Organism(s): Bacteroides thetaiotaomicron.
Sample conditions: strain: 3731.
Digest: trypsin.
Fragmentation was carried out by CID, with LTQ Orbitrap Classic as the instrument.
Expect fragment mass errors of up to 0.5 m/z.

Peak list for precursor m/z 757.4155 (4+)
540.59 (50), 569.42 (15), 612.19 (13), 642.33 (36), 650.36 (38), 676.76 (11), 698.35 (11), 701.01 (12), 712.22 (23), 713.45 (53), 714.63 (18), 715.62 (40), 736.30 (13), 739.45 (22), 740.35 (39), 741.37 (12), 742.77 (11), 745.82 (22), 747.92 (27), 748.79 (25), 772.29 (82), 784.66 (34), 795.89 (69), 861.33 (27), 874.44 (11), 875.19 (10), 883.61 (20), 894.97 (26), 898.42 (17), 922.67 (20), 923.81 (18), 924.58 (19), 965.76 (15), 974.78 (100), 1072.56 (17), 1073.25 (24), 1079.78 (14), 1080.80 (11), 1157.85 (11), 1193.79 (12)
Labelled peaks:
  642.33 y6
  713.45 y7 +A
  784.66 y8 +A
  883.61 y9 +V
  1079.78 y11 +PV
  540.59 y11^2
  698.35 b6
  898.42 b8 +AE
  612.19 b11^2 +PQV
  712.22 b13^2 +EA
  874.44 b16^2 +PVE
  974.78 b18^2 +VT
  1072.56 b20^2 +PV
  1157.85 b22^2 +VA
  714.63 y7 isotope
  1080.80 y11 isotope
Ranking: {"AKQQELAEPQVEAPVEVTPVVAAPVTTPK": "90%"}
Chemical formula: C135H224N34O44; Monoisotopic mass: 3025.6336 Da; Precursor mass error: -0.2 ppm; Intensity explained: 42%; Bond coverage: 10 of 28; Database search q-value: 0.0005; Neutral mass: 3025.633 Da